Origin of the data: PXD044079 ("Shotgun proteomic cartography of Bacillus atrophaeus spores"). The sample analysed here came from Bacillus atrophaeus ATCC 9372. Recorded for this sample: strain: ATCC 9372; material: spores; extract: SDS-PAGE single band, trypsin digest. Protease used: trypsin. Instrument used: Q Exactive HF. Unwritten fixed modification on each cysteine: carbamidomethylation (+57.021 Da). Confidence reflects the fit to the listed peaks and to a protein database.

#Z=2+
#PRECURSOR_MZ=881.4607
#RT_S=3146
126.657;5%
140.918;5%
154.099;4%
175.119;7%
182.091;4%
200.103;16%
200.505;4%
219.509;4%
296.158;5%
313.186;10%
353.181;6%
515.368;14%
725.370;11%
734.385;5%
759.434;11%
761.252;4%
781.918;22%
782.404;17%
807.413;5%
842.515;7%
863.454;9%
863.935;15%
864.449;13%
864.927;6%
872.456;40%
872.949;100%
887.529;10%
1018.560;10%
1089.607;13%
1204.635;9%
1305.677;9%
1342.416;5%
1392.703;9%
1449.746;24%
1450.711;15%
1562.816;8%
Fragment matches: y1 at 175.119; y4 at 515.368; y6 at 759.434; y7 at 887.529; y8 at 1018.560; y9 at 1089.607; y10 at 1204.635; y11 at 1305.677; y12 at 1392.703; y13 at 1449.746; y13^2 at 725.370; y14 at 1562.816; y14^2 at 781.918; b2 at 200.103; b3 at 313.186; b2-H2O at 182.091; b3-NH3 at 296.158; b4-NH3 at 353.181; precursor-H2O^2 at 872.456; precursor-NH3^2 at 872.949
Likeliest peptide: QAIGSTDAMKEDLKVR
Assignment confidence: very strong, 99%
Modified residues: none; Monoisotopic mass: 1760.9091 Da; Mass error: -1.3 ppm; Matched intensity: 73%; Cleavages seen: 11 of 15; Precursor neutral mass: 1760.907 Da; Order not fixed by the main ion series: Q1-A2, E11-D12, L13-V15